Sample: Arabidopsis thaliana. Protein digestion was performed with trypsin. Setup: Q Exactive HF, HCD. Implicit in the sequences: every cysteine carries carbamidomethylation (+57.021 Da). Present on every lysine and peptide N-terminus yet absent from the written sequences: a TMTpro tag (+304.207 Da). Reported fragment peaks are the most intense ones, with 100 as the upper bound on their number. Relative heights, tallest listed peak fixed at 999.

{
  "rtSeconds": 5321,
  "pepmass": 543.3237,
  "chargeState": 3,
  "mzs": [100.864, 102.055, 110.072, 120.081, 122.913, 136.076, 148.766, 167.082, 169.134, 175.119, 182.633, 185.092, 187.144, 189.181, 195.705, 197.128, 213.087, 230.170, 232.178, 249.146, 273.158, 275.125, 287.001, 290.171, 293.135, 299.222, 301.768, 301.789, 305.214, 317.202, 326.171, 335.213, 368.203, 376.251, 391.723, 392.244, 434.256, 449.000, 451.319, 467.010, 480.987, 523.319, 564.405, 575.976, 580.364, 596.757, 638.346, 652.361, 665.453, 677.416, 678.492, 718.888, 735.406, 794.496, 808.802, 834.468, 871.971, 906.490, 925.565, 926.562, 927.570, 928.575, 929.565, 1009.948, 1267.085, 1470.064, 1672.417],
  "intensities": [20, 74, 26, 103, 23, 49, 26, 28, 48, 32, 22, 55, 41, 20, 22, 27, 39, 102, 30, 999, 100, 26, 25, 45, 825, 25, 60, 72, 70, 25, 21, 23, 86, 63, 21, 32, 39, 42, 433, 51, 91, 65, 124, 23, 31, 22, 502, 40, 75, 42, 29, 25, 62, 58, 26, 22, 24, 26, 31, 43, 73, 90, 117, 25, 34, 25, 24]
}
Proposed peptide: AFDPVETIK
Chance of being right: 99%
Modifications: only the fixed ones
Calculated monoisotopic mass: 1626.9478 Da
Precursor error: +0.9 ppm
Cleavages seen: 8 of 8
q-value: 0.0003
Ion assignments:
- 638.346: b3
- 451.319: y1
- 564.405: y2
- 120.081: imm F
- 665.453: y3
- 102.055: imm E
- 305.214: tag ion
- 523.319: b2
- 376.251: b1
- 735.406: b4
- 794.496: y4
- 834.468: b5
- 326.171: PVE internal